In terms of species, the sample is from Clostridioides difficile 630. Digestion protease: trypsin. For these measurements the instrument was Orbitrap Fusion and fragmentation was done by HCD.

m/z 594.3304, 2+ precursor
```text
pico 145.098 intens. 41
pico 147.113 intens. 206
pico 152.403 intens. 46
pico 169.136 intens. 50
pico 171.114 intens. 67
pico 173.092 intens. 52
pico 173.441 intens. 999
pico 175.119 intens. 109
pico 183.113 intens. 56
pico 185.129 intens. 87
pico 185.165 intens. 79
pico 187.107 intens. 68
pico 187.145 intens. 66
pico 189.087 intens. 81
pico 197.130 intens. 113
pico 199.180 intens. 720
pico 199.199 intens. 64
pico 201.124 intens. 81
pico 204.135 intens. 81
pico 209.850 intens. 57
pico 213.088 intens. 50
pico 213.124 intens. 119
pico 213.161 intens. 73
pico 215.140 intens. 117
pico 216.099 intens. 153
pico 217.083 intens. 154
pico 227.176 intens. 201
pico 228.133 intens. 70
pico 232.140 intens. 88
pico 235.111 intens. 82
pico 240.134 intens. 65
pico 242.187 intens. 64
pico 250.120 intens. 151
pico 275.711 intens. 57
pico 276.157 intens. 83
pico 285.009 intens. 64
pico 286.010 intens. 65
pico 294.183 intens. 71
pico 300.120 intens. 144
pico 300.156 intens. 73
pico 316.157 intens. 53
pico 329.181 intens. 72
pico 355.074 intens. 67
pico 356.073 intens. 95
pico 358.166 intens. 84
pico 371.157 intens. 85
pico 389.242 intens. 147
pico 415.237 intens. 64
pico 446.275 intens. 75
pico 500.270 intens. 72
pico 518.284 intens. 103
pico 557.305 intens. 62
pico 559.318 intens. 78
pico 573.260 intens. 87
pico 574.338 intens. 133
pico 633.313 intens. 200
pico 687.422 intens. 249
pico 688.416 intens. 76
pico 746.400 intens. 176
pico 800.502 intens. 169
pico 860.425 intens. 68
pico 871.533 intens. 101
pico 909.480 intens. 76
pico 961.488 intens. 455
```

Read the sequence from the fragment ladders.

The neutral mass of the precursor (m/z 594.3304, 2+) is 1186.646 Da.

From the C-terminus, the y series, with water plus one proton (19.018) as its origin:
y1 147.113: +128.095 = K
y2 276.157: +129.044 = E
y3 389.242: +113.085 = L/I
y4 518.284: +129.042 = E
y5 633.313: +115.029 = D
y6 746.400: +113.087 = L/I
y8 961.488: +215.088 = a gap (could be N + T, or Q + S, in either order)
The last y ion falls 226.17 short of MH+, which corresponds to possibly L/I + L/I

The steps fix [226.17 Da][215.088 Da]LDELEK, where a mass stands for residues that they leave open. Any L could be I.

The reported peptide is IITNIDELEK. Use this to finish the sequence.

226.17 = II (calculated 226.168)
215.088 = TN (calculated 215.091)
The whole peptide comes to 1186.645 Da, against 1186.646 measured.

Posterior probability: 0.99
Peaks accounted for: 199.180 is a2, 961.488 is y8, 147.113 is y1, 227.176 is b2, 633.313 is y5, 746.400 is y6, 389.242 is y3, 518.284 is y4, 358.166 is internal-IDE, 276.157 is y2, 500.270 is y4-H2O, 329.181 is internal-ITN